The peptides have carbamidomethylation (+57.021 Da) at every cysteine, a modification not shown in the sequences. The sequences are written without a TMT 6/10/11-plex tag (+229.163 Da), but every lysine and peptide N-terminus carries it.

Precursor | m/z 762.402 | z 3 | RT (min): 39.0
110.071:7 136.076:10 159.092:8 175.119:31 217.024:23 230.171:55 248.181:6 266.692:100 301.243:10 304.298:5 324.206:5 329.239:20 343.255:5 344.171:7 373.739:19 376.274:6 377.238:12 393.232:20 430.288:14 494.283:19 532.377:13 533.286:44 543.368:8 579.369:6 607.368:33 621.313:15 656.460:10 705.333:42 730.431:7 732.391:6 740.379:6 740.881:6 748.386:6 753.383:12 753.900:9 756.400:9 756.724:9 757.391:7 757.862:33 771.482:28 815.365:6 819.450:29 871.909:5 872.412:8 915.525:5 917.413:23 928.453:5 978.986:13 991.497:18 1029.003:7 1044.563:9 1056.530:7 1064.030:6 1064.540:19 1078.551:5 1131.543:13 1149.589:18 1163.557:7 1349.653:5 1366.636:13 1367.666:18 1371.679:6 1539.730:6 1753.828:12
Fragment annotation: {"136.076": "Y immonium", "175.119": "y1", "230.171": "cleaved tag", "266.692": "y2²⁺", "301.243": "a1", "324.206": "y3²⁺", "329.239": "b1", "373.739": "y4²⁺", "430.288": "b2", "532.377": "y2", "543.368": "b3", "621.313": "y8²⁺", "656.460": "b4", "756.400": "parent-H2O³⁺", "756.724": "parent-NH3³⁺", "757.862": "y11²⁺", "771.482": "b5", "815.365": "y12²⁺", "871.909": "y13²⁺", "872.412": "y13²⁺ 13C", "915.525": "b7", "928.453": "y14²⁺", "978.986": "y15²⁺", "1044.563": "b8", "1078.551": "y7", "1539.730": "b12", "1753.828": "b14"}
Peptide matches: {"VTLLDGSEYGCDVDKR": "99%"}
Elemental formula: C92[13C]8H163N23[15N]2O33S | Calculated mass: 2284.1775 Da | Cleavages seen: 12 of 15 | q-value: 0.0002 | Precursor neutral mass: 2284.184 Da | Residues whose order the peaks leave open: G6-S7, G10-D12

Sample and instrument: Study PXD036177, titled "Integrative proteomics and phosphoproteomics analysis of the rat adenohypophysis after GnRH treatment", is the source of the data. Species of origin: Rattus norvegicus. Sample details: material: adenohypophysis; multiplexed conditions: negative control and GnRH (gonadorelin) treated. The sample was digested using trypsin. How were the spectra acquired? On Q Exactive HF, using HCD.